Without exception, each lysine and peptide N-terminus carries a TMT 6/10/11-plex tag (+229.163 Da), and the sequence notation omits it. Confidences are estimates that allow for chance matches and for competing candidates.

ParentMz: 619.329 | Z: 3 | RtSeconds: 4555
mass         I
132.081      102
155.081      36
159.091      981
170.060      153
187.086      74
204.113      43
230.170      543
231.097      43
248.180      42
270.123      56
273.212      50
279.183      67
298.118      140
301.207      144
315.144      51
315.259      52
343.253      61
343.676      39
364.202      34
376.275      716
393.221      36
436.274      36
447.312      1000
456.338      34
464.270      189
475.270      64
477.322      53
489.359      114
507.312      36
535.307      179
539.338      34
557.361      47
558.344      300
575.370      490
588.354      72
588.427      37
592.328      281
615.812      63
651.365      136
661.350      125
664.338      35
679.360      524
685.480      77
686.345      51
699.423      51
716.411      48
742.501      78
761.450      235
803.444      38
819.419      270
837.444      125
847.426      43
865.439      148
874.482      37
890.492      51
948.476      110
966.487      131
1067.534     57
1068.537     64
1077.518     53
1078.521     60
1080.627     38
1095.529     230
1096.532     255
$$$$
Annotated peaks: 376.275 [y1]; 447.312 [y2]; 575.370 [y3]; 761.450 [y4]; 890.492 [y5]; 301.207 [b1]; 464.270 [b2]; 535.307 [b3]; 592.328 [b4]; 679.360 [b5]; 865.439 [b6]; 966.487 [b7]; 1095.529 [b8]; 557.361 [y3-H2O]; 558.344 [y3-NH3]; 847.426 [b6-H2O]; 948.476 [b7-H2O]; 1077.518 [b8-H2O]; 273.212 [a1]; 436.274 [a2]; 507.312 [a3]; 651.365 [a5]; 837.444 [a6]; 1067.534 [a8]; 231.097 [internal-TE]; 315.144 [internal-WQ]; 159.091 [immonium W]; 230.170 [cleaved tag]; 1068.537 [a8 isotope]; 1078.521 [b8-H2O isotope]; 1096.532 [b8 isotope]
Candidate: AYAGSWTEWQAK (prob. 99%)
Modifications: only the fixed ones | Calculated mass: 1854.9670 Da | Bonds covered: 11 of 11 | Protein: Sulfurtransferase (Tst1, Q9VG33) | Residues: 97-108 | Measured neutral mass: 1854.965 Da | Stretches of unproven order: none

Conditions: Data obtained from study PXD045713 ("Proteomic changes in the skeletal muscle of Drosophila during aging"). Material from Drosophila melanogaster was analysed. Sample details: run type: fraction series; strain: w1118; material: thorax (skeletal muscle), male; mixed conditions: age 1 week and 8 weeks; fraction: 1. Proteolytic enzyme: trypsin. Which instrument and fragmentation? Orbitrap Fusion and HCD.